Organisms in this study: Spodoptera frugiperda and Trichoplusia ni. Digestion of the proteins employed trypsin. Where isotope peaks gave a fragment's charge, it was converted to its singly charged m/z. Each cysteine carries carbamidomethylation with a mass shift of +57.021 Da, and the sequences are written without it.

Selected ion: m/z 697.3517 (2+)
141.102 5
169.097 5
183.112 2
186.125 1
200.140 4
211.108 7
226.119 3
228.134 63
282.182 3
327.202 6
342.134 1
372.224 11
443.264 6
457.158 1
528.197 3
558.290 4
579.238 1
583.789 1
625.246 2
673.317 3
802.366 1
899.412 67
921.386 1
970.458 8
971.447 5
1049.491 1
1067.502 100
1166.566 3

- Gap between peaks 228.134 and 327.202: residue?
  Taking the difference yields 99.068, in agreement with valine (V), residue mass 99.068.

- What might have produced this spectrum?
  - LNVPAPEDDAPQK | 99%

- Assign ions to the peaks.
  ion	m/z
int. PA-CO	141.102
int. PA	169.097
a2	200.140
b2-NH3	211.108
int. PQ	226.119
b2	228.134
b3	327.202
y3	372.224
y4	443.264
int. PEDD	457.158
int. PEDDA	528.197
y5	558.290
y11²⁺	583.789
int. PAPEDD	625.246
y6	673.317
y7	802.366
y8	899.412
y9	970.458
y10-H2O	1049.491
y10	1067.502
y11	1166.566

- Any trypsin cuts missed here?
  It has none.

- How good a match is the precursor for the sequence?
  The error is +0.2 ppm, given a calculated m/z of 697.3515.

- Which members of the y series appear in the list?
  y3, y4, y5, y6, y7, y8, y9, y10 and y11.